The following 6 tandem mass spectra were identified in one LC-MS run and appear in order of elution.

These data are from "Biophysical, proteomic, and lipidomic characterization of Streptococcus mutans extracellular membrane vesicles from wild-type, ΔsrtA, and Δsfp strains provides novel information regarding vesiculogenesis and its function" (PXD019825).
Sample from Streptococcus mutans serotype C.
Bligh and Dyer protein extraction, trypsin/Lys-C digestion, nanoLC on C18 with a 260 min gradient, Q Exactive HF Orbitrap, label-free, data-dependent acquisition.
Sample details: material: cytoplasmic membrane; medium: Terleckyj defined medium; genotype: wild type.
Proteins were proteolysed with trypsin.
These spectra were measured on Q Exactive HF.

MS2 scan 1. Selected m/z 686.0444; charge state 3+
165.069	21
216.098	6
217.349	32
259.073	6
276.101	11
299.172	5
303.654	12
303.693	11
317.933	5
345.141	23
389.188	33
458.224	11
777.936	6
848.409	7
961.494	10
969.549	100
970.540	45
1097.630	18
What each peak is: 969.549 y9, 389.188 b3, 345.141 int SQE, 1097.630 y10, 276.101 b2, 458.224 int ISQE, 259.073 b2-NH3, 777.936 y14^2+, 216.098 int SQ
Rank 1: M(ox)QIISQEIKPGQQLATVR
Match confidence: highly likely, 90%
Bonds covered: 5 of 17
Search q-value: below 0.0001
Source protein: GntR family transcriptional regulator (IGS65_002340, A0AAX1K3N4)
Precursor neutral mass: 2055.111 Da

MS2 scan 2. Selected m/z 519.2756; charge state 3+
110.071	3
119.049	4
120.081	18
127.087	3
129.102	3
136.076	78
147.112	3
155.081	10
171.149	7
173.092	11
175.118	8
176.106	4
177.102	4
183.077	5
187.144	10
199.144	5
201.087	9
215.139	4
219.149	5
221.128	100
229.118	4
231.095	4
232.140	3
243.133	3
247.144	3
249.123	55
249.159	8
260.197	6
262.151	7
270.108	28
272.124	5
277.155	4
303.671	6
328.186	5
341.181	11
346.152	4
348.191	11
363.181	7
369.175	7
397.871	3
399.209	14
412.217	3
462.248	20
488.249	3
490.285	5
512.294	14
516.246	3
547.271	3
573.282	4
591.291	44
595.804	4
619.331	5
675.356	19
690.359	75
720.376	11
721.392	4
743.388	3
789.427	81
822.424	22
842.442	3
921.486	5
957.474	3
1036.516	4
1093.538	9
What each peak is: 136.076 imm(Y), 187.144 a2, 215.139 b2, 743.388 y5, 957.474 y7, 147.112 y1, 129.102 y1-H2O, 842.442 y6
Rank 1: TLEAALDVYYNRK
Match confidence: highly likely, 90%
Bonds covered: 5 of 12
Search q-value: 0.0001
Source protein: Glycogen synthase (glgA, Q8CWX0)
Precursor neutral mass: 1554.805 Da
Probable co-eluting peptide: TFVVEVMGR (2+), giving 175.118 y1, 232.140 y2, 249.123 b2, 348.191 b3, 363.181 y3, 462.248 y4, 591.291 y5, 690.359 y6, 789.427 y7

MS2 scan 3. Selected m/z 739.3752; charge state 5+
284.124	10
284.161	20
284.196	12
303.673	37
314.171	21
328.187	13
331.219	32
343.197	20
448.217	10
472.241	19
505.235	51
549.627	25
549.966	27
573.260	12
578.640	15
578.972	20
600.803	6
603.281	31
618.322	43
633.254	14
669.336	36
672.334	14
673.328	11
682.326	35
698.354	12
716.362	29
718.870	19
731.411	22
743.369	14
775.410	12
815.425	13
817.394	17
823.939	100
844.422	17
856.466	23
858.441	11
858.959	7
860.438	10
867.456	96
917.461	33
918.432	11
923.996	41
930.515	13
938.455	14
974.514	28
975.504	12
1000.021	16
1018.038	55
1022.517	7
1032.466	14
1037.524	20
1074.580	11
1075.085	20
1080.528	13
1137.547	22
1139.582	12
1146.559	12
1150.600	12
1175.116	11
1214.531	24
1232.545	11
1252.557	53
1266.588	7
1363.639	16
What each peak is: 823.939 y15^2+, 867.456 y16^2+, 1018.038 y19^2+, 923.996 y17^2+, 669.336 y12^2+, 331.219 y2, 603.281 b5, 716.362 b6, 974.514 y18^2+, 549.966 y15^3+ M+1, 549.627 y15^3+, 1214.531 b11-H2O, 314.171 int IAE, 343.197 b3, 578.972 y16^3+ M+1, 1075.085 y20^2+ M+1, 472.241 b4, 718.870 y13^2+, 844.422 b7, 578.640 y16^3+, 815.425 y15-NH3^2+, 698.354 b6-H2O, 775.410 y14^2+, 1074.580 y20^2+, 1232.545 b11, 858.441 y16-H2O^2+, 600.803 y11^2+
Rank 1: TQIEMLQEDGSIAELSTLSPLVHTLSGTTHGDRR
Match confidence: almost certain, 99%
Bonds covered: 17 of 33
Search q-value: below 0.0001
Source protein: HD/PDEase domain-containing protein (SMU_719c, Q8DV05)
Precursor neutral mass: 3691.840 Da
Probable co-eluting peptide: VLC(cam)ADLLAPEGYGEIIGGSER (3+), giving 448.217 y4, 505.235 y5, 618.322 y6, 672.334 b6, 1080.528 y10, 1137.547 y11, 1139.582 b11, 1266.588 y12, 1363.639 y13

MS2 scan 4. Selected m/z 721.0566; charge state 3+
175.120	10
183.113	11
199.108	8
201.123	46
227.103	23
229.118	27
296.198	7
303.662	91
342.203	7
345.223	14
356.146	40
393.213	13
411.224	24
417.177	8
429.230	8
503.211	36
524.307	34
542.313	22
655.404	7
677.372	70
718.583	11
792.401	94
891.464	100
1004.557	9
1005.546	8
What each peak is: 891.464 y8, 792.401 y7, 677.372 y6, 201.123 a2, 356.146 int PEE, 503.211 int PEEF, 524.307 b5-H2O, 229.118 b2, 411.224 b4-H2O, 227.103 int PE, 542.313 b5, 345.223 y3, 175.120 y1, 1004.557 y9, 199.108 int PE-CO, 429.230 b4, 655.404 b6, 342.203 b3
Rank 1: EVISLIPEEFIVDGFQGIR
Match confidence: almost certain, 99%
Bonds covered: 11 of 18
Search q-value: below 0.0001
Source protein: Cell division protein FtsA (ftsA, A0AAX1JZP4)
Precursor neutral mass: 2160.148 Da

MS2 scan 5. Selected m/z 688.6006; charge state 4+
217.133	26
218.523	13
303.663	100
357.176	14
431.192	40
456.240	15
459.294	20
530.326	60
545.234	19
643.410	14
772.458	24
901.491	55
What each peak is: 530.326 y6, 901.491 y9, 431.192 int PFAD, 772.458 y8, 459.294 y5, 545.234 int PFADN, 456.240 b5, 643.410 y7, 357.176 b4
Rank 1: LDGAVLASDAFFPFADNVEEIAAAGIK
Match confidence: highly likely, 90%
Bonds covered: 7 of 26
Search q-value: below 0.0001
Source protein: Bifunctional purine biosynthesis protein PurH (purH, Q8DWK8)
Precursor neutral mass: 2750.373 Da

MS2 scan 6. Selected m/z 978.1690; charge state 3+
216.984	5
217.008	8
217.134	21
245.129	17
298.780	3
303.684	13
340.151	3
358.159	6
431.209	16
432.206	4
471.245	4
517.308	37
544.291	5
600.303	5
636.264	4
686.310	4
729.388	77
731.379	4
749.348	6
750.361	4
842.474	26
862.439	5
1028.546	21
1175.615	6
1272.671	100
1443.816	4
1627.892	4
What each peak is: 1272.671 y11, 729.388 y7, 517.308 y5, 842.474 y8, 1028.546 y9, 245.129 int MI, 431.209 int PFW, 749.348 b6, 1175.615 y10, 358.159 b3, 600.303 b5-H2O, 544.291 int LPFW, 862.439 b7, 471.245 b4, 340.151 b3-H2O
Rank 1: ELDLFMISQEVGQGLPFWLPDGATIR
Match confidence: highly likely, 90%
Bonds covered: 10 of 25
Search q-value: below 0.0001
Source protein: Threonine--tRNA ligase (thrS, Q8DT12)
Precursor neutral mass: 2931.485 Da